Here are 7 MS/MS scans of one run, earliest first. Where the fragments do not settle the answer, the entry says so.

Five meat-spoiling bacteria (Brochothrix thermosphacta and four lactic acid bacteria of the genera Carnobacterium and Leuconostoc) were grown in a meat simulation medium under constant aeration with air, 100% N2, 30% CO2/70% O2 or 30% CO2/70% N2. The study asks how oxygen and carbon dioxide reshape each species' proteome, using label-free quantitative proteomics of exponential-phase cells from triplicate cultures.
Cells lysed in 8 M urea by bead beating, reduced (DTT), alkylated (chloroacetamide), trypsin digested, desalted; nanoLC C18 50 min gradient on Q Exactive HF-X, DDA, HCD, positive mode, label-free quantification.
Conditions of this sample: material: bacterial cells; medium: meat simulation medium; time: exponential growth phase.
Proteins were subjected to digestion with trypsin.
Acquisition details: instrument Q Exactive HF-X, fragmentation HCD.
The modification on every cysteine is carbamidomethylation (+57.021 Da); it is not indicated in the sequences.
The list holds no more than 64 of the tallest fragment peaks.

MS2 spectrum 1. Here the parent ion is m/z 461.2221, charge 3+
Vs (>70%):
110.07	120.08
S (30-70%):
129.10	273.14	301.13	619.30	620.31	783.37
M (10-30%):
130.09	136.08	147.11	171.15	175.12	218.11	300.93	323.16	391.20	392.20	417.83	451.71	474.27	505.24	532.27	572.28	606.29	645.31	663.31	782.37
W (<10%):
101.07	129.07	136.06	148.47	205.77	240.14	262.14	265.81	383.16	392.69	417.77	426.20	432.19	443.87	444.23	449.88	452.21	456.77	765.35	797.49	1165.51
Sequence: KEGEQFGTNSER
Confidence: near certain, 98%
Formula: C56H88N18O23 | Protein: Peptide ABC transporter substrate-binding protein (RAK27_04140, A0AAW9JWF5) | Residues whose order the peaks leave open: K1-Q5, S10-E11
Annotated peaks:
175.12 y(1)
391.20 y(3)
505.24 y(4)
606.29 y(5)
663.31 y(6)
572.28 b(5)
645.31 y(6)-H2O
323.16 y(6)-H2O++
240.14 b(2)-H2O
426.20 b(4)-H2O
101.07 Q immonium
120.08 F immonium

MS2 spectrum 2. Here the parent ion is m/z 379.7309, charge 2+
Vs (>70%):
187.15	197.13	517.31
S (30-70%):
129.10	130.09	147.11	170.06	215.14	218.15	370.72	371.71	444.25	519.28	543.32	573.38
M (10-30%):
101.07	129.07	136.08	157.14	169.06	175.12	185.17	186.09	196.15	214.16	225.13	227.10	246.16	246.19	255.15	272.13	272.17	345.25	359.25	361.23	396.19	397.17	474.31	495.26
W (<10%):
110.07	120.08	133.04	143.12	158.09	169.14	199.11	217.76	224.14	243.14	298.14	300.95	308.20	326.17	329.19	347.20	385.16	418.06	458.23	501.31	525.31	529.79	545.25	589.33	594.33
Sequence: QIGDVVK
Confidence: likely, 75%
Annotated peaks:
147.11 y(1)
246.19 y(2)
345.25 y(3)
517.31 y(5)
130.09 y(1)-NH3
224.14 b(2)-H2O
225.13 b(2)-NH3
396.19 b(4)-H2O
397.17 b(4)-NH3
495.26 b(5)-H2O
594.33 b(6)-H2O
101.07 a(1)
214.16 a(2)
370.72 prec-H2O++

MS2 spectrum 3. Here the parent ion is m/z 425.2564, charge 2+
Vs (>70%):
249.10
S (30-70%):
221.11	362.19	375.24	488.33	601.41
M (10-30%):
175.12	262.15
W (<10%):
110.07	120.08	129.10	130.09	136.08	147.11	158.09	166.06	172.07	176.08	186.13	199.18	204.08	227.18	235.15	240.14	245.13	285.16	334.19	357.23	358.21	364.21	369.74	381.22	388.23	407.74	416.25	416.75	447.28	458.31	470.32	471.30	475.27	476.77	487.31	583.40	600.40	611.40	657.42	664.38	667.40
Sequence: unassigned

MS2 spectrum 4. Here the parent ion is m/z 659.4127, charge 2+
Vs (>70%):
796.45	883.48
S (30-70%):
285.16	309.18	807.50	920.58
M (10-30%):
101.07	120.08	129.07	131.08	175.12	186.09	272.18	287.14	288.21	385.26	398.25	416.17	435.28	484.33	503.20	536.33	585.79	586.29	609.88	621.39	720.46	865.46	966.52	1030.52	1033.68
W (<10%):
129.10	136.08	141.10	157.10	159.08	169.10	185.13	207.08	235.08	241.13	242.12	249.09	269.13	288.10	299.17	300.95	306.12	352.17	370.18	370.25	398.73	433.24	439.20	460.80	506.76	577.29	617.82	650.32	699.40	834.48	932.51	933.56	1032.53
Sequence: not identified

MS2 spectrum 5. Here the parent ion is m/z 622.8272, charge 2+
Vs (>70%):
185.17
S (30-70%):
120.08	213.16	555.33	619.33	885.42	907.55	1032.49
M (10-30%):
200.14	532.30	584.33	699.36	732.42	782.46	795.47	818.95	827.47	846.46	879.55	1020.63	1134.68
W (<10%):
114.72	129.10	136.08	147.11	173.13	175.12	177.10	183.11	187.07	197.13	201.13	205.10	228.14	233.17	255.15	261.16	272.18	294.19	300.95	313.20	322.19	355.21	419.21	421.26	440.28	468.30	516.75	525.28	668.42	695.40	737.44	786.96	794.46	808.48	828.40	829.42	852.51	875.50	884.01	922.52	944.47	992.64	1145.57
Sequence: VLFGEDYVFR
Confidence: very likely, 95%
Formula: C60H85N13O16 | Protein: DNA polymerase III PolC-type (polC, A0AAW9JNV0) | Residues whose order the peaks leave open: none
Annotated peaks:
175.12 y(1)
322.19 y(2)
421.26 y(3)
584.33 y(4)
699.36 y(5)
828.40 y(6)
885.42 y(7)
1032.49 y(8)
516.75 y(8)++
1145.57 y(9)
213.16 b(2)
185.17 a(2)
177.10 internal-FG-CO
187.07 internal-GE
205.10 internal-FG
233.17 internal-LF-CO
261.16 internal-LF
120.08 F immonium
136.08 Y immonium

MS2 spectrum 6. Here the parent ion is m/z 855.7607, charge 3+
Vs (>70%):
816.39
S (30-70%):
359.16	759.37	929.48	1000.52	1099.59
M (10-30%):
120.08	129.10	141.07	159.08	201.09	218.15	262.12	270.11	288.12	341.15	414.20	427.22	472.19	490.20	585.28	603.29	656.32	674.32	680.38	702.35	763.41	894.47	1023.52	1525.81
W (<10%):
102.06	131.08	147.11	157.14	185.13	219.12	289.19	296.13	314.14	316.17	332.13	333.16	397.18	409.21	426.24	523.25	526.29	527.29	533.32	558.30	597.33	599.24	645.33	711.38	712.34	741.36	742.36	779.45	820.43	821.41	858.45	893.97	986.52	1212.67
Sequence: none found

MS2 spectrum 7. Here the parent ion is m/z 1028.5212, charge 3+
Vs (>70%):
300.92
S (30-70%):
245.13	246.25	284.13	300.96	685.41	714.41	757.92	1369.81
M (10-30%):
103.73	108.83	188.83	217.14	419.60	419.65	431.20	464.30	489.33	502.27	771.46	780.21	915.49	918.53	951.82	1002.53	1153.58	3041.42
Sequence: DAPFISFNCADYAQNPQLLFGHIFGIK
Confidence: toss-up, 60%
Annotated peaks:
464.30 y(4)
771.46 y(7)
918.53 y(8)
1369.81 y(12)
685.41 y(12)++
1153.58 y(20)++
284.13 b(3)
431.20 b(4)